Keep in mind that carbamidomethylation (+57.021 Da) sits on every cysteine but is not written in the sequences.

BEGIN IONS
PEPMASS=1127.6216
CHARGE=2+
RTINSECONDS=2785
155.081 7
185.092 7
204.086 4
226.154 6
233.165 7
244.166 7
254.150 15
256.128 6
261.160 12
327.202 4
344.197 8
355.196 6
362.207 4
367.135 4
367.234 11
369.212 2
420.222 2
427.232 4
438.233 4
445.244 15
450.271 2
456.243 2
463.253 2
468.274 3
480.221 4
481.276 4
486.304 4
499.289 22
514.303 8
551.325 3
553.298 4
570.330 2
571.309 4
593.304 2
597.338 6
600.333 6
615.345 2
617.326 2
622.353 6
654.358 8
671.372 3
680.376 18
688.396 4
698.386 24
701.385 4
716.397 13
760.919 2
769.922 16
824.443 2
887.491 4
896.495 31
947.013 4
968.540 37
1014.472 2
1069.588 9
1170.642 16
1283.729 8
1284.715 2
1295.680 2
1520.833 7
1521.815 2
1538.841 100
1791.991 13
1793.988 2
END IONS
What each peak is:
y2 +PK	244.166
y5 +PGT	499.289
y6 +T	600.333
y7 +T	701.385
y10 +PGL	968.540
y11 +T	1069.588
y12 +T	1170.642
y13 +L	1283.729
y16 +PSA	1538.841
y16(2+)	769.922
y19 +PGV	1791.991
y19(2+)	896.495
y20(2+) +T	947.013
b2 +LF	261.160
b3 +T	362.207
b4 +T	463.253
b6 +PG	617.326
b7 +V	716.397
y2-18	226.154
y3-18	327.202
y5-18	481.276
y16-18	1520.833
y16-17	1521.815
y16-18(2+)	760.919
y19-18(2+)	887.491
b3-18	344.197
b4-18	445.244
b7-18	698.386
a2	233.165
int(PG)	155.081
int(PS)	185.092
int(PGV)	254.150
int(TPG)	256.128
int(TPGV)	355.196
int(PSAL)	369.212
int(PGVPS)	438.233
int(PSALTT)	571.309
Rank 1: LFTTPGVPSALTTPGLTTPGTPK, probability 99%
Mods: none; Molecular formula: C103H168N24O32; Calculated mass: 2253.2256 Da; Precursor mass error: +1.3 ppm; Share of listed intensity explained: 79%; Neutral mass: 2253.229 Da; Order taken from the database: L1-F2, P5-G6, P8-A10, P14-L16, P19-T21, P22-K23

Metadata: This one is from Homo sapiens. The fragmentation method was HCD.